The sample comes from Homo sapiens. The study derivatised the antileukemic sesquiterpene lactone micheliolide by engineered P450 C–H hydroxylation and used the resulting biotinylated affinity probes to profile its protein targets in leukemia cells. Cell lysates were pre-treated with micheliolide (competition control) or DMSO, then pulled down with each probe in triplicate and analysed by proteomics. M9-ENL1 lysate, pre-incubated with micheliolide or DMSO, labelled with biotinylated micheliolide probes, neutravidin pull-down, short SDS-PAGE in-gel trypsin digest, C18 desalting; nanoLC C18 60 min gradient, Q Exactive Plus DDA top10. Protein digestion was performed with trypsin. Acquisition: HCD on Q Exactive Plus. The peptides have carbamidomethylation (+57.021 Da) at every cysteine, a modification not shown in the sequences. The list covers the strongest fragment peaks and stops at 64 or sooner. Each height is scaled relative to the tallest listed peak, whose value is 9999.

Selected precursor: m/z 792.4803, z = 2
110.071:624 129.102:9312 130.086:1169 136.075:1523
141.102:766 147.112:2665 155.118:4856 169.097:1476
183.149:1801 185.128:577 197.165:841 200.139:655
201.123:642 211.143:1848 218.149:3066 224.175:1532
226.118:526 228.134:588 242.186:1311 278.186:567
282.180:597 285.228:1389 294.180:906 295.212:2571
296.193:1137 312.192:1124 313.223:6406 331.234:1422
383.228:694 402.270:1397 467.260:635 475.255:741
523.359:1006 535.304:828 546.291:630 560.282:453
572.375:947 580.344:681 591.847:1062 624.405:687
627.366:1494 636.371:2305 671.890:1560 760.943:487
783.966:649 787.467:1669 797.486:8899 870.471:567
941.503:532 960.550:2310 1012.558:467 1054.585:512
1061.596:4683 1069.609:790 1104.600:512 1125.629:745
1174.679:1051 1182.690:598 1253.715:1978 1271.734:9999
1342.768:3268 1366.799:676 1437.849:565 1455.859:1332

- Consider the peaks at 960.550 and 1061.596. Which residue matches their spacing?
  The peaks are 101.046 apart, matching threonine (T) with residue mass 101.048.

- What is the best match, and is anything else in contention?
  * KLAPITYPQGLALAK (99%)

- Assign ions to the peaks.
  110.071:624 [unknown] 129.102:9312 [y1-H2O+] 130.086:1169 [y1-NH3+] 136.075:1523 [immonium Y]
141.102:766 [int. AP-CO] 147.112:2665 [y1+] 155.118:4856 [unknown] 169.097:1476 [int. AP]
183.149:1801 [int. PI-CO] 185.128:577 [int. LA] 197.165:841 [unknown] 200.139:655 [y2-H2O+]
201.123:642 [y2-NH3+] 211.143:1848 [int. PI] 218.149:3066 [y2+] 224.175:1532 [b2-H2O+]
226.118:526 [int. PQ] 228.134:588 [unknown] 242.186:1311 [b2+] 278.186:567 [unknown]
282.180:597 [int. LAP] 285.228:1389 [a3+] 294.180:906 [int. PIT-H2O] 295.212:2571 [b3-H2O+]
296.193:1137 [b3-NH3+] 312.192:1124 [int. PIT] 313.223:6406 [b3+] 331.234:1422 [y3+]
383.228:694 [int. APIT] 402.270:1397 [y4+] 467.260:635 [int. PQGLA] 475.255:741 [int. PITY]
523.359:1006 [b5+] 535.304:828 [b10++] 546.291:630 [unknown] 560.282:453 [unknown]
572.375:947 [y6+] 580.344:681 [int. PQGLAL] 591.847:1062 [b11++] 624.405:687 [b6+]
627.366:1494 [b12++] 636.371:2305 [y12++] 671.890:1560 [y13++] 760.943:487 [unknown]
783.966:649 [precursor-NH3++] 787.467:1669 [b7+] 797.486:8899 [y8+] 870.471:567 [unknown]
941.503:532 [unknown] 960.550:2310 [y9+] 1012.558:467 [unknown] 1054.585:512 [unknown]
1061.596:4683 [y10+] 1069.609:790 [b10+] 1104.600:512 [unknown] 1125.629:745 [unknown]
1174.679:1051 [y11+] 1182.690:598 [b11+] 1253.715:1978 [b12+] 1271.734:9999 [y12+]
1342.768:3268 [y13+] 1366.799:676 [b13+] 1437.849:565 [b14+] 1455.859:1332 [y14+]